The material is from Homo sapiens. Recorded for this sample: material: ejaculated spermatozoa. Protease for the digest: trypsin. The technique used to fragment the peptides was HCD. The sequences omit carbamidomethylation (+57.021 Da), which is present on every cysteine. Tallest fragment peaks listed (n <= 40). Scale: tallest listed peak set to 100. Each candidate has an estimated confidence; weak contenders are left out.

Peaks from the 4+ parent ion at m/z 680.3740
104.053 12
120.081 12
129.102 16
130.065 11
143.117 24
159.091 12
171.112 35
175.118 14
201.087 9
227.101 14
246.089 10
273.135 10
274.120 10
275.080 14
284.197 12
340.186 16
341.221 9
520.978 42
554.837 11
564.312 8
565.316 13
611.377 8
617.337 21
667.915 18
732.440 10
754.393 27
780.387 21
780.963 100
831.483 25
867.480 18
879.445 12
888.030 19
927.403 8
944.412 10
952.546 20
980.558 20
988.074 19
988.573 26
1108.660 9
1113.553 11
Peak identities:
175.12	y1 +R
617.34	y6
754.39	y7 +H
867.48	y8 +L
980.56	y9 +I
1108.66	y10 +K
554.84	y10++
611.38	y11++ +L
667.92	y12++ +L
732.44	y13++ +E
780.96	y14++ +P
520.98	y14+++
831.48	y15++ +T
888.03	y16++ +L
952.55	y17++ +E
988.07	y18++ +A
171.11	b2 +VA
284.20	b3 +L
944.41	b8
927.40	b8-NH3
143.12	a2
201.09	internal AE
227.10	internal PE
274.12	internal LC
275.08	internal CN
340.19	internal PEL
159.09	immonium W
988.57	y18++ M+1
Suggested sequence: VALCNWAELTPELLKILHSQVAGR
Match probability: 99%
Formula: C122H200N34O34S; Calculated monoisotopic mass: 2717.4687 Da; Mass error: -0.7 ppm; Organism: Homo sapiens; Residues the ladder does not order: V1-A2, C4-W6, S19-G23